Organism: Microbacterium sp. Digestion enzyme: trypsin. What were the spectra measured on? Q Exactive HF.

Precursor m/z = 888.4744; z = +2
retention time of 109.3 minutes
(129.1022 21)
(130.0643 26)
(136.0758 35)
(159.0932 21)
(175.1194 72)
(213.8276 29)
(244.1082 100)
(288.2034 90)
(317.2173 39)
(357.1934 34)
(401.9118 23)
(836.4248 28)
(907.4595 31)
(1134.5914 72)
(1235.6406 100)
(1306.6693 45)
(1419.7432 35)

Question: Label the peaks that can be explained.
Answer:
imm. W 159.09
y1 175.12
b2 244.11
y2 288.20
b3 357.19
y8 836.42
y9 907.46
y12 1134.59
y13 1235.64
y14 1306.67
y15 1419.74

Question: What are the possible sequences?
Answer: WGILATGGIAGAFASDLR - firm

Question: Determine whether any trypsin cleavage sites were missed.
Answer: Count: 0.